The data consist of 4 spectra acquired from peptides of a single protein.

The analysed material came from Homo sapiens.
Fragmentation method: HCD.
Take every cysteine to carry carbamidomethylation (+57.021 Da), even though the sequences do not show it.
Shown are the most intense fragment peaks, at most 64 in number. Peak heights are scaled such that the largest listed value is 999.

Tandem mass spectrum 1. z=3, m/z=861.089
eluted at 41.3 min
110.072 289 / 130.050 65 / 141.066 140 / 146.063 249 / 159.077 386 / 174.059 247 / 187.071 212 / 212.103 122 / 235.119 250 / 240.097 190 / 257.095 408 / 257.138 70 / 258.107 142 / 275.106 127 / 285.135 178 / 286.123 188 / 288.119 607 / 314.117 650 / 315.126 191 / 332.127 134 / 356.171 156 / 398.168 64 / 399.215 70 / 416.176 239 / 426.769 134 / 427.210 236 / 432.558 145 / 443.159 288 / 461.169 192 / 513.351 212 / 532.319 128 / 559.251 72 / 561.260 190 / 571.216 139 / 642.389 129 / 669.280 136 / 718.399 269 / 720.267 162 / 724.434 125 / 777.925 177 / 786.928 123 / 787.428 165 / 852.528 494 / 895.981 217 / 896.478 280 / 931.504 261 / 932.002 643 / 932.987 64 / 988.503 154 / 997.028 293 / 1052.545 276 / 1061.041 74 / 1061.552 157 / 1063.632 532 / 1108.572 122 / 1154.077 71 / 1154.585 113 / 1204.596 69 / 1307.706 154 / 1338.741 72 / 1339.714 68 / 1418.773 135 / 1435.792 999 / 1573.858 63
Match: [+42.0106]-MTGEQMAAFHPSSTPNPLERPIK
Certainty: confident
Lower-ranked matches: n/a
Ion assignments: {"110.072": "imm H", "141.066": "internal TG-H2O", "146.063": "a1+", "159.077": "internal TG", "174.059": "b1+", "187.071": "internal GE", "212.103": "internal PN", "235.119": "internal HP", "240.097": "internal EQ-H2O", "257.095": "b2-H2O+", "257.138": "internal FH-CO", "258.107": "internal EQ", "275.106": "b2+", "285.135": "internal FH", "288.119": "internal TGE", "314.117": "b3-H2O+", "332.127": "b3+", "356.171": "internal AFH", "416.176": "internal TGEQ", "426.769": "y7++", "427.210": "internal AAFH", "443.159": "b4-H2O+", "461.169": "b4+", "513.351": "y4+", "532.319": "y9++", "571.216": "b5-H2O+", "642.389": "y5+", "718.399": "y13++", "720.267": "b6+", "777.925": "y14-H2O++", "786.928": "y14++", "787.428": "y14++ M+1", "852.528": "y7+", "895.981": "y16++", "896.478": "y16++ M+1", "931.504": "y17++", "988.503": "y18-NH3++", "997.028": "y18++", "1052.545": "y19-NH3++", "1061.041": "y19++", "1061.552": "y19++ M+1", "1063.632": "y9+", "1154.077": "y21++", "1154.585": "y21++ M+1", "1204.596": "y22++", "1338.741": "y12+", "1418.773": "y13-NH3+", "1435.792": "y13+"}

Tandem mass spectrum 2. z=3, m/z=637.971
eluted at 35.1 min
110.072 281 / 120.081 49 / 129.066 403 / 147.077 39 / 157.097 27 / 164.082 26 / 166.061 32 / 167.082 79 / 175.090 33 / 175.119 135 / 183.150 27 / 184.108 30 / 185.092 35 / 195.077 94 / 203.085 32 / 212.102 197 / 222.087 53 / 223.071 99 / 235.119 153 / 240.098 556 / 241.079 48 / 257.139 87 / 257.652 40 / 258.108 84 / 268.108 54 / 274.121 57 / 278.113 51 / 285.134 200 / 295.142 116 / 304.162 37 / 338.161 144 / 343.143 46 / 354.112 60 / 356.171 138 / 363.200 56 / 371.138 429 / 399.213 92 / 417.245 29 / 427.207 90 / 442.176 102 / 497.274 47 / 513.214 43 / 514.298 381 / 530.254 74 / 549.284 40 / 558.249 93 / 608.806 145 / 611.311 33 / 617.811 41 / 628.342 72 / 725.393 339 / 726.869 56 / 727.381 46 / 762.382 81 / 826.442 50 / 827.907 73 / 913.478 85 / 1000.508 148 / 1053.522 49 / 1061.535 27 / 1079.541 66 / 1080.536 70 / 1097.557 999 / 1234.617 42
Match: EQMAAFHPSSTPNPLER
Certainty: confident
Lower-ranked matches: n/a
Ion assignments: {"110.072": "imm H", "120.081": "imm F", "157.097": "internal PS-CO", "167.082": "internal PS-H2O", "175.090": "internal MA-CO", "175.119": "y1+", "184.108": "internal PN-CO", "185.092": "internal PS", "203.085": "internal MA", "212.102": "internal PN", "235.119": "internal HP", "240.098": "b2-H2O+", "241.079": "b2-NH3+", "257.139": "internal FH-CO", "257.652": "y4++", "258.108": "b2+", "274.121": "internal MAA", "285.134": "internal FH", "304.162": "y2+", "356.171": "internal AFH", "363.200": "y6++", "371.138": "b3-H2O+", "417.245": "y3+", "427.207": "internal AAFH", "442.176": "b4-H2O+", "497.274": "y4-NH3+", "513.214": "b5-H2O+", "514.298": "y4+", "549.284": "y10++", "608.806": "y11-H2O++", "611.311": "y5-NH3+", "617.811": "y11++", "628.342": "y5+", "725.393": "y6+", "726.869": "y13++", "762.382": "y14++", "826.442": "y7+", "827.907": "y15++", "913.478": "y8+", "1000.508": "y9+", "1079.541": "y10-H2O+", "1080.536": "y10-NH3+", "1097.557": "y10+", "1234.617": "y11+"}

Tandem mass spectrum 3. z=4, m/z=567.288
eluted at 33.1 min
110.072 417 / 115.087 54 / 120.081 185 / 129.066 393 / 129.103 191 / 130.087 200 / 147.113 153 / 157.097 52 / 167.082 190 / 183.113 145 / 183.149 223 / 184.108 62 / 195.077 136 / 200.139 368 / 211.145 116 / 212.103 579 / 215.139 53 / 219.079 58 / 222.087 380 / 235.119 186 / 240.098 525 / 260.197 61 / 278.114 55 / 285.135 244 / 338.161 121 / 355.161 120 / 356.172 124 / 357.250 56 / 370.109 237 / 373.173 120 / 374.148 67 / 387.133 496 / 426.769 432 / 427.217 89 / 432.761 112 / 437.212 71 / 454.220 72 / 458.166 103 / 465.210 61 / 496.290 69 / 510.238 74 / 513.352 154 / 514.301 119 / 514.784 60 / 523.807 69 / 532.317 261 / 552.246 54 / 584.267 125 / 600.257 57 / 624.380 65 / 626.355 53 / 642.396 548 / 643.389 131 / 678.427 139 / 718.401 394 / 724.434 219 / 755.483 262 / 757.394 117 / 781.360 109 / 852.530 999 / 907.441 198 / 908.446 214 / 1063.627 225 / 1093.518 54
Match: EQM[+15.9949]AAFHPSSTPNPLERPIK
Certainty: confident
Lower-ranked matches: n/a
Ion assignments: {"110.072": "imm H", "120.081": "imm F", "129.103": "y1-H2O+", "130.087": "y1-NH3+", "147.113": "y1+", "183.149": "internal PL-CO", "184.108": "internal PN-CO", "211.145": "internal PL", "212.103": "internal PN", "219.079": "internal M[+15.9949]A", "235.119": "internal HP", "240.098": "b2-H2O+", "260.197": "y2+", "285.135": "internal FH", "356.172": "internal AFH", "357.250": "y3+", "373.173": "internal PSST", "387.133": "b3-H2O+", "426.769": "y7++", "458.166": "b4-H2O+", "496.290": "internal PLER", "513.352": "y4+", "523.807": "y9-NH3++", "532.317": "y9++", "584.267": "internal PSSTPN", "624.380": "y5-H2O+", "626.355": "y11++", "642.396": "y5+", "718.401": "y13++", "755.483": "y6+", "852.530": "y7+", "1063.627": "y9+"}

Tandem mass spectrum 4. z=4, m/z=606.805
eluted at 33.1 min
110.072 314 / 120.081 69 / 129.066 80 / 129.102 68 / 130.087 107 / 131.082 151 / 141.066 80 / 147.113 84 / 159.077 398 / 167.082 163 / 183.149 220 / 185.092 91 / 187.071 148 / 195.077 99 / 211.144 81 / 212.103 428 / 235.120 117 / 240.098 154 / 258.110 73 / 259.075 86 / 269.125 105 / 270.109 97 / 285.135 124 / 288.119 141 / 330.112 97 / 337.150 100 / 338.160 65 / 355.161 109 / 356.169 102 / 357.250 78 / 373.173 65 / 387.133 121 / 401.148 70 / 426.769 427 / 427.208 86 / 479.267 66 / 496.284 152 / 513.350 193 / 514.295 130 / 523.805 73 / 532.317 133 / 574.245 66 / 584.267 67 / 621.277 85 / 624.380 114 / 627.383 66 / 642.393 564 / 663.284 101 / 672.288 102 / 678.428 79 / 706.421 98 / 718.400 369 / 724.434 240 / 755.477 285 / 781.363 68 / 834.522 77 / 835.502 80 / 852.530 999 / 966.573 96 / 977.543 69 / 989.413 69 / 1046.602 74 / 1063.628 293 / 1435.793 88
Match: TGEQM[+15.9949]AAFHPSSTPNPLERPIK
Certainty: confident
Lower-ranked matches: n/a
Ion assignments: {"110.072": "imm H", "120.081": "imm F", "129.102": "y1-H2O+", "130.087": "y1-NH3+", "131.082": "a2+", "141.066": "b2-H2O+", "147.113": "y1+", "159.077": "b2+", "167.082": "internal PS-H2O", "183.149": "internal PL-CO", "185.092": "internal PS", "187.071": "internal GE", "211.144": "internal PL", "212.103": "internal PN", "235.120": "internal HP", "240.098": "internal EQ-H2O", "258.110": "internal EQ", "270.109": "b3-H2O+", "285.135": "internal FH", "288.119": "b3+", "356.169": "internal AFH", "357.250": "y3+", "373.173": "internal PSST", "426.769": "y7++", "427.208": "internal AAFH", "479.267": "y13+++", "496.284": "internal PLER", "513.350": "y4+", "523.805": "y9-NH3++", "532.317": "y9++", "584.267": "internal PSSTPN", "624.380": "y5-H2O+", "642.393": "y5+", "672.288": "b13-H2O++", "706.421": "internal PLERPI", "718.400": "y13++", "755.477": "y6+", "834.522": "y7-H2O+", "835.502": "y7-NH3+", "852.530": "y7+", "966.573": "y8+", "989.413": "b9+", "1046.602": "y9-NH3+", "1063.628": "y9+", "1435.793": "y13+"}

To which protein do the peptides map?
Rho GTPase-activating protein 25 (ARHGAP25, P42331).

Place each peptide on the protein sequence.
MTGEQMAAFHPSSTPNPLERPIK (27-49), TGEQMAAFHPSSTPNPLERPIK (28-49), EQMAAFHPSSTPNPLER (30-46), EQMAAFHPSSTPNPLERPIK (30-49).

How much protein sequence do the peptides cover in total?
23 of 645 residues (4%).